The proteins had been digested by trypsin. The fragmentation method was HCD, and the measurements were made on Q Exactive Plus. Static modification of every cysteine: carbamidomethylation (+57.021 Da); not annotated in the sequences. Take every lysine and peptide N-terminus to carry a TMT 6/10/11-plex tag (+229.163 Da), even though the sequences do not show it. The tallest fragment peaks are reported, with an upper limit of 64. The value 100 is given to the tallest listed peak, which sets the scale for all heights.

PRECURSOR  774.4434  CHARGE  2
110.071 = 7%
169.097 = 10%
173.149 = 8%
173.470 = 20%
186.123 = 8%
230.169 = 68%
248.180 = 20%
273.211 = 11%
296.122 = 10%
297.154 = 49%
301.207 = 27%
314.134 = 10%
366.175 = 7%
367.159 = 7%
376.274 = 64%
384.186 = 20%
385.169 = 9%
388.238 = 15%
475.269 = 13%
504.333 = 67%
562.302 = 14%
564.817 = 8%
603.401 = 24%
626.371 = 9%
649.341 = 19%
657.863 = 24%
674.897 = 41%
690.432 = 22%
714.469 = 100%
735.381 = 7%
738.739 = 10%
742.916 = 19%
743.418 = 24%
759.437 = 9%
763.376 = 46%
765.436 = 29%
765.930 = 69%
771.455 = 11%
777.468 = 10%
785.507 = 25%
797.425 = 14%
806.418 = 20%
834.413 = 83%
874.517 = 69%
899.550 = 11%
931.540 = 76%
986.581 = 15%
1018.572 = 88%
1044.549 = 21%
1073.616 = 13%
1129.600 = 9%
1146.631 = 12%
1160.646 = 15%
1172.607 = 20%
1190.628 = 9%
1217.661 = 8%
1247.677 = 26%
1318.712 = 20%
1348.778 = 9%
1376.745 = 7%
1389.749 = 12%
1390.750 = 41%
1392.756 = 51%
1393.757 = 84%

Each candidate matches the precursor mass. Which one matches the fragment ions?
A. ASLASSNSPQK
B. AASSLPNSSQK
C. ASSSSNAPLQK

(C)

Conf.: confident, 99%
Marked peaks: int. AP (169.097), cleaved tag (230.169), a1+ (273.211), b1+ (301.207), y1+ (376.274), b2+ (388.238), b3+ (475.269), y2+ (504.333), b4+ (562.302), y4+ (714.469), a6+ (735.381), b6+ (763.376), parent-H2O++ (765.436), parent-NH3++ (765.930), y5+ (785.507), a7+ (806.418), b7+ (834.413), y6+ (899.550), y7+ (986.581), b9+ (1044.549), y8+ (1073.616), y9+ (1160.646), b10+ (1172.607), y10+ (1247.677)